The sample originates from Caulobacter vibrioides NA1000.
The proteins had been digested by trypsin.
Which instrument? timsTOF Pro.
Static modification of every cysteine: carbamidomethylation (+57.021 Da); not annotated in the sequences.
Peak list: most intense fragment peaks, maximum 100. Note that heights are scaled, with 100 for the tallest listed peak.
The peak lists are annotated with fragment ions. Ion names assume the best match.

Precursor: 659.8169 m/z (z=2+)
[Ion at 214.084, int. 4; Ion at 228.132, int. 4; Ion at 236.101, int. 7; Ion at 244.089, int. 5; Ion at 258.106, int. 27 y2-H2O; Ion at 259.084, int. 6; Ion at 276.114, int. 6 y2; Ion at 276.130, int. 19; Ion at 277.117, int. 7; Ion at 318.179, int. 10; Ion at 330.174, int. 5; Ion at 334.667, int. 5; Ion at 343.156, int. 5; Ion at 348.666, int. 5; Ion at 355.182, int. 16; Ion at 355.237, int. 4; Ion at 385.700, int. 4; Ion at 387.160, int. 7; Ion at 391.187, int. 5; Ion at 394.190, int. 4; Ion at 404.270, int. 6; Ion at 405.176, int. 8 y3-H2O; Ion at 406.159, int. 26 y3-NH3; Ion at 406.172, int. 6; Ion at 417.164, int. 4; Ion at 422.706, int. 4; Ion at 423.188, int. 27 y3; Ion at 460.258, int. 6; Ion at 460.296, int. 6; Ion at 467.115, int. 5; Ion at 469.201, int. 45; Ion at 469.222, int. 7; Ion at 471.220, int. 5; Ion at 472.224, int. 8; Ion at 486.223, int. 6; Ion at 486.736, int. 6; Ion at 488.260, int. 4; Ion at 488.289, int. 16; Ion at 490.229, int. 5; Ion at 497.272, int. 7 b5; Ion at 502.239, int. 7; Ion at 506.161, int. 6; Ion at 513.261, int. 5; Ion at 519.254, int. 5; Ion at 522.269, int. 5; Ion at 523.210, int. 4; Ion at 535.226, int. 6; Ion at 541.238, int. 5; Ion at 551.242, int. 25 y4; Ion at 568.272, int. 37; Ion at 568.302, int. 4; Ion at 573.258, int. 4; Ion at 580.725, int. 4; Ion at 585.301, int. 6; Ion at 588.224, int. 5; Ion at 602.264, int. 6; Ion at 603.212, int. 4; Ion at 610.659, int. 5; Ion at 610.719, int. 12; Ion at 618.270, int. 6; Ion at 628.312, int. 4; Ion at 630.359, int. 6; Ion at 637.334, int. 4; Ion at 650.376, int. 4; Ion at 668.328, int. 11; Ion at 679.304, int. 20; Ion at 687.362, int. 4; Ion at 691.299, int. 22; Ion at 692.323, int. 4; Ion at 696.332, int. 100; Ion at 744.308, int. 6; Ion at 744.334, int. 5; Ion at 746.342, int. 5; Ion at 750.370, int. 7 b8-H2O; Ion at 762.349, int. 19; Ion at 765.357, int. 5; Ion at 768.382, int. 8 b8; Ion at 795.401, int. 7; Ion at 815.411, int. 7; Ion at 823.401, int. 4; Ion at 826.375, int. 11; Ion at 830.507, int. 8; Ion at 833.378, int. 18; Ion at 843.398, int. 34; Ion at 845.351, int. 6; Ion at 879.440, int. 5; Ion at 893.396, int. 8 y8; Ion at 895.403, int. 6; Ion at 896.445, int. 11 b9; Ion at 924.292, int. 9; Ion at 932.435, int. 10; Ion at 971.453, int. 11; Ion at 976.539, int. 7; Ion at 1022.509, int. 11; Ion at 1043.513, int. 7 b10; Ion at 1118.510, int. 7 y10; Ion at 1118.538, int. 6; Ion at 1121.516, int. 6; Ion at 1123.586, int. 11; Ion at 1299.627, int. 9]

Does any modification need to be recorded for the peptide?
No.

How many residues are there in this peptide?
Residue count: 12.

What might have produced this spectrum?
SIPQAGDVQFQE
Match confidence: 0.99

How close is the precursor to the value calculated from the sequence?
The computed m/z is 659.8173; the error is therefore -0.6 ppm.